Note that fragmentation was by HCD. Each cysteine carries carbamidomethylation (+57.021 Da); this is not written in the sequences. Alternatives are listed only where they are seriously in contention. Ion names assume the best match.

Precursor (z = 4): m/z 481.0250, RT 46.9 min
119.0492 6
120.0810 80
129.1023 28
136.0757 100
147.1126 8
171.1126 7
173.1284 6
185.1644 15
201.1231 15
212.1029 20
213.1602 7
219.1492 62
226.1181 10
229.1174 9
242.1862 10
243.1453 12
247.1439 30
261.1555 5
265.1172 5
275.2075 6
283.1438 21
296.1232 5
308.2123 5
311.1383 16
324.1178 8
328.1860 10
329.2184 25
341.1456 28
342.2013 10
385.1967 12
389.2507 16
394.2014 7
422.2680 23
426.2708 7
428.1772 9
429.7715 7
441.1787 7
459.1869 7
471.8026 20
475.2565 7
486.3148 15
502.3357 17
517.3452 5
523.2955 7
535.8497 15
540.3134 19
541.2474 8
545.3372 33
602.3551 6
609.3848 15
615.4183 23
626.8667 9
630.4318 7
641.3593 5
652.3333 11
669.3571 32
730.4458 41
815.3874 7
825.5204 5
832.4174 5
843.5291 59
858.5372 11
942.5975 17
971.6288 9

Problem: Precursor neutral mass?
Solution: 1920.071 Da. Working: subtract the proton mass 1.00728 from the m/z, then multiply by 4.

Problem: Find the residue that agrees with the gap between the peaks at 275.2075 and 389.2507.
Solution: The gap comes to 114.0432. The residue that fits is asparagine (N), residue mass 114.0429.

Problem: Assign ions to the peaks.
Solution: 147.11 y1; 275.21 y2; 389.25 y3; 502.34 y4; 615.42 y5; 308.21 y5(2+); 730.45 y6; 843.53 y7; 422.27 y7(2+); 942.60 y8; 471.80 y8(2+); 545.34 y9(2+); 626.87 y10(2+); 242.19 b2; 329.22 b3; 426.27 b4; 540.31 b5; 669.36 b6; 832.42 b7; 129.10 y1-18; 825.52 y7-18; 652.33 b6-17; 815.39 b7-17; 641.36 a6; 173.13 internal-LS-28; 185.16 internal-VL-28; 201.12 internal-LS; 212.10 internal-PN; 213.16 internal-VL; 219.15 internal-FV-28; 229.12 internal-LD; 243.15 internal-NK; 247.14 internal-FV; 283.14 internal-YF-28; 311.14 internal-YF; 328.19 internal-VLD; 341.15 internal-PNE; 342.20 internal-LDI; 428.18 internal-SPNE; 475.26 internal-FVLD; 120.08 imm F; 136.08 imm Y

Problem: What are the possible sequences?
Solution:
  KLSPNEYFVLDIINKK - confident, 99%